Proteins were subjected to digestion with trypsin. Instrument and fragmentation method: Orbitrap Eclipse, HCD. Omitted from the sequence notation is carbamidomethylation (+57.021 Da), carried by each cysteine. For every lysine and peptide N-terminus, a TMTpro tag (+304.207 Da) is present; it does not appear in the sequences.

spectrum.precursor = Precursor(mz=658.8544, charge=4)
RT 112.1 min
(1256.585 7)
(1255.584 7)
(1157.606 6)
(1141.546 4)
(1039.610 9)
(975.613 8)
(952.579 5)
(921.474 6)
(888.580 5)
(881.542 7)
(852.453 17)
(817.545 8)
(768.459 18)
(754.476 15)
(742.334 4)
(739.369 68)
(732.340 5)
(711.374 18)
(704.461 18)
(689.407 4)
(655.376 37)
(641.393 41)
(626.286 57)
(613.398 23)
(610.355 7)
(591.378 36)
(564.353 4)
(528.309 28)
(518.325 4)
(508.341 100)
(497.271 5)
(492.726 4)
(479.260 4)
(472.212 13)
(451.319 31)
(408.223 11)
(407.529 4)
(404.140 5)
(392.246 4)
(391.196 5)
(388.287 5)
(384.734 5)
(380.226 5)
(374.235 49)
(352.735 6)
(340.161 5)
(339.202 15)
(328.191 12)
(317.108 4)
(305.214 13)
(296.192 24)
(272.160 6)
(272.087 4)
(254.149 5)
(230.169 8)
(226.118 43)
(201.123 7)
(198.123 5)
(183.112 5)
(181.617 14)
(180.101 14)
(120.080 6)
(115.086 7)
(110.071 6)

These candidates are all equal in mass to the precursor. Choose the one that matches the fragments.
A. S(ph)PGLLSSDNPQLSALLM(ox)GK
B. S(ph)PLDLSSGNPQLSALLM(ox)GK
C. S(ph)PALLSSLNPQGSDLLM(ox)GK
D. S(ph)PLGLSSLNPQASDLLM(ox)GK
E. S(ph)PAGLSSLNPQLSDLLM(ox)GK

Answer: A, S(ph)PGLLSSDNPQLSALLM(ox)GK.

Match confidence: 0.99
Marked peaks: y2+ (508.341) | b4+ (739.369) | b3+ (626.286) | PQ internal (226.118) | b4-H3PO4+ (641.393) | y3+ (655.376) | y3-CH4SO+ (591.378) | y1+ (451.319) | b3-H3PO4+ (528.309) | y3-CH4SO++ (296.192) | y4-CH4SO+ (704.461) | a4+ (711.374) | y4+ (768.459) | b5+ (852.453) | b5-H3PO4+ (754.476) | PQL internal (339.202) | b1+ (472.212) | cleaved tag (305.214) | y3++ (328.191) | y7+ (1039.610) | y7-CH4SO+ (975.613) | y5-CH4SO+ (817.545) | PQLSAL internal (610.355) | b9+ isotope (1256.585) | b9+ (1255.584) | LS internal (201.123) | y5+ (881.542) | b9-H3PO4+ (1157.606) | b6-H2O+ (921.474) | LSA internal (272.160) | y4-CH4SO++ (352.735) | y4++ (384.734) | LS-H2O internal (183.112) | NPQ internal (340.161) | LSA-H2O internal (254.149) | SSDN internal (404.140) | PQLSA internal (497.271) | y6-CH4SO+ (888.580) | PQ-CO internal (198.123) | y6+ (952.579) | SDN internal (317.108) | y10++ (689.407) | b8+ (1141.546)